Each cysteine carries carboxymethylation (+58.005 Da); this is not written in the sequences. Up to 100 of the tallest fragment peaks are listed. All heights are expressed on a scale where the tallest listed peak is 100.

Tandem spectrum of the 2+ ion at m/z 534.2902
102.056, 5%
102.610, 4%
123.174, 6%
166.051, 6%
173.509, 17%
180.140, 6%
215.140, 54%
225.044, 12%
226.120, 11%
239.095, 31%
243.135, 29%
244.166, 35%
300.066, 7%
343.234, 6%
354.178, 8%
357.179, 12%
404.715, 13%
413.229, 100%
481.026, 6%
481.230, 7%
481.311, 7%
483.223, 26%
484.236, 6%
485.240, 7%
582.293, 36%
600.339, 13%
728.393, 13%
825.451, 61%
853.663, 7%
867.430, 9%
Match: IEPQQEVPK (0.99)
PTMs: none
Formula: C47H78N12O16
Monoisotopic mass: 1066.5659 Da
Intensity explained: 76%
Cleavages seen: 5 of 8
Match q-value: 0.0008
Protein match: Reticulon-like protein (MEDL_61993, A0A8S3UVX9)
Taxon: Mytilus edulis
Labelled peaks: Imm-E at 102.056; a2 at 215.140; internal PQ at 226.120; b2 at 243.135; y2 at 244.166; y3 at 343.234; internal PQQ at 354.178; internal QEV at 357.179; y7-NH3²⁺ at 404.715; y7²⁺ at 413.229; internal EPQQ at 483.223; internal QQEV at 485.240; internal PQQEV at 582.293; y5 at 600.339; y6 at 728.393; y7 at 825.451

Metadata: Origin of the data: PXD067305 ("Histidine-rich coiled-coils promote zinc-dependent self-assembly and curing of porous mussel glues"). Sample: Mytilus edulis. The study examines a histidine-rich mussel foot protein (mefp-12) and its role in zinc-dependent assembly and curing of mussel adhesive plaques. Gel bands of mussel glue proteins were analysed by proteomics to identify proteins. Protease for the digest: trypsin. Instrument = Orbitrap Fusion.